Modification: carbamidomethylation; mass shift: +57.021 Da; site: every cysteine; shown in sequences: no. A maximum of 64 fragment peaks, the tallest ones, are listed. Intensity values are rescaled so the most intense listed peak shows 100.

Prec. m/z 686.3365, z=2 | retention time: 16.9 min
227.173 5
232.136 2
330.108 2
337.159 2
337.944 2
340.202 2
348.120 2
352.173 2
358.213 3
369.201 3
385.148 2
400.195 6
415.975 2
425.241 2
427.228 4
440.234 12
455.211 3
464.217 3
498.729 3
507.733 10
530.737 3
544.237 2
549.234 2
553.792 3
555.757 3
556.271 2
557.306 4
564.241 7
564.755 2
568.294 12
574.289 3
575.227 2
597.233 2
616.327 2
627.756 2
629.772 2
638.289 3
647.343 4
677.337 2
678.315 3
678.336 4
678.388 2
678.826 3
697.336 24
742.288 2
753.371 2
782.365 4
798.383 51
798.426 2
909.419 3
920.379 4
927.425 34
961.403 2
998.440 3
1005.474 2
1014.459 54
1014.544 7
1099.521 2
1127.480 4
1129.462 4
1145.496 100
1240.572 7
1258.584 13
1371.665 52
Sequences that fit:
  LLMSETEQAHGR [almost certain]
Modified residues: none | Molecular formula: C56H94N18O20S | Calculated monoisotopic mass: 1370.6612 Da | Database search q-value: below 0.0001 | Neutral mass: 1370.658 Da
Matched peaks:
227.173 5 b2+
232.136 2 y2+
330.108 2 MSE-H2O internal
337.159 2 QAH internal
337.944 2 ?
340.202 2 b3-H2O+
348.120 2 MSE internal
352.173 2 y3-NH3+
358.213 3 b3+
369.201 3 y3+
385.148 2 ?
400.195 6 ?
415.975 2 ?
425.241 2 ?
427.228 4 ?
440.234 12 y4+
455.211 3 y8-H2O++
464.217 3 y8++
498.729 3 y9-H2O++
507.733 10 y9++
530.737 3 ?
544.237 2 ?
549.234 2 ?
553.792 3 ?
555.757 3 ?
556.271 2 ?
557.306 4 ?
564.241 7 y10-H2O++
564.755 2 ?
568.294 12 y5+
574.289 3 b5+
575.227 2 ?
597.233 2 ?
616.327 2 ?
627.756 2 ?
629.772 2 ?
638.289 3 ?
647.343 4 ?
677.337 2 p-H2O++
678.315 3 ?
678.336 4 ?
678.388 2 ?
678.826 3 ?
697.336 24 y6+
742.288 2 ?
753.371 2 ?
782.365 4 ?
798.383 51 y7+
798.426 2 ?
909.419 3 y8-H2O+
920.379 4 ?
927.425 34 y8+
961.403 2 ?
998.440 3 ?
1005.474 2 ?
1014.459 54 y9+
1014.544 7 ?
1099.521 2 ?
1127.480 4 y10-H2O+
1129.462 4 ?
1145.496 100 y10+
1240.572 7 y11-H2O+
1258.584 13 y11+
1371.665 52 p+

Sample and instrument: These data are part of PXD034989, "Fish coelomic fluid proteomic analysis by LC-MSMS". The proteins underwent trypsin digestion. The instrument used was timsTOF Pro.